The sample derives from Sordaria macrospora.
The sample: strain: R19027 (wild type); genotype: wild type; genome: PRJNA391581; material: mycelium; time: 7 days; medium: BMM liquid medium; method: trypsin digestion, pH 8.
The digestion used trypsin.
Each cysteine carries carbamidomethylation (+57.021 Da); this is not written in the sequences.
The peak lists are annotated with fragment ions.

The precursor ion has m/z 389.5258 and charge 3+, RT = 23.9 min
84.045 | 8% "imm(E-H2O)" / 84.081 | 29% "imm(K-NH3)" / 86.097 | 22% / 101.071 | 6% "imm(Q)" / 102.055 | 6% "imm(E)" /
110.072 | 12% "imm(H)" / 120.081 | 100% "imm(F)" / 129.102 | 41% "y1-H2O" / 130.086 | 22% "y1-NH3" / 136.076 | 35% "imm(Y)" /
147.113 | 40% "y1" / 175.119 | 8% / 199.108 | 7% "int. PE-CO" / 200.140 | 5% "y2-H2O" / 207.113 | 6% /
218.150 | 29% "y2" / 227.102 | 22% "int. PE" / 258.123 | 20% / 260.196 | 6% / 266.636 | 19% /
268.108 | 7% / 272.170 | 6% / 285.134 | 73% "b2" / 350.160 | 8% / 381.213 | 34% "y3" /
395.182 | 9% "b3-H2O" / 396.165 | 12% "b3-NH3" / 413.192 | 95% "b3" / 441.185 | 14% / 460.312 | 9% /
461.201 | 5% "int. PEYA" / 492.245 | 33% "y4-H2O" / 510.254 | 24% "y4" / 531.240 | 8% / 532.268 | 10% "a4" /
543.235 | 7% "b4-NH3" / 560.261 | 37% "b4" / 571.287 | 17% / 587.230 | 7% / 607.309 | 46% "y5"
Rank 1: FHQFPEYAK
Posterior probability: 99%
Alternative assignments: none
Mods: none
Formula: C57H75N13O14
Theoretical neutral mass: 1165.5556 Da
Precursor mass error: -0.1 ppm
Cleavages seen: 7 of 8
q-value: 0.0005
Protein's organism: Sordaria macrospora
Measured neutral mass: 1165.556 Da
Specificity: one end was not made by the enzyme